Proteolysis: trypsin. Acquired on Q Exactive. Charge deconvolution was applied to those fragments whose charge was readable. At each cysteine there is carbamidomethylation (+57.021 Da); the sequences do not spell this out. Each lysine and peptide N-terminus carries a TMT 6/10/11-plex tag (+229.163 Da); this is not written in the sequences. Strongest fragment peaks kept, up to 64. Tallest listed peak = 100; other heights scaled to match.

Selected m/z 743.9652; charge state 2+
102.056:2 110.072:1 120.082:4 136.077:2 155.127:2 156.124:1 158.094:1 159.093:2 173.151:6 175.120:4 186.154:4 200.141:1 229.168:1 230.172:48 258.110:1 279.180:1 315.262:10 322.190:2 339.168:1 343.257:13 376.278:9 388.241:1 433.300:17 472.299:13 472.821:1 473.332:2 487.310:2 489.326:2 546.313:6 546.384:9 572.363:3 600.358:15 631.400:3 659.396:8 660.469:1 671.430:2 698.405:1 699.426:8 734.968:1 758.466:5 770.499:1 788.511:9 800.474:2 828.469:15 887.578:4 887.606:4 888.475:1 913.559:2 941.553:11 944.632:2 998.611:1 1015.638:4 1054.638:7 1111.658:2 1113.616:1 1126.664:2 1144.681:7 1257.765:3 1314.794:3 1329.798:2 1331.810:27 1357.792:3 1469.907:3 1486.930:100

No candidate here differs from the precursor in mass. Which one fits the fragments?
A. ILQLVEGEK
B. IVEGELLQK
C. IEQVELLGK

IEQVELLGK, labeled C.

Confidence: 99%
Assigned peaks: 102.056 = E immonium; 230.172 = whole tag; 315.262 = a1; 343.257 = b1; 376.278 = y1; 433.300 = y2; 472.299 = b2; 546.384 = y3; 572.363 = a3; 600.358 = b3; 671.430 = a4; 699.426 = b4; 734.968 = precursor-H2O++; 770.499 = y5-H2O; 788.511 = y5; 800.474 = a5; 828.469 = b5; 887.578 = y6; 913.559 = a6; 941.553 = b6; 998.611 = y7-NH3; 1015.638 = y7; 1054.638 = b7; 1111.658 = b8; 1126.664 = y8-H2O; 1144.681 = y8; 1486.930 = precursor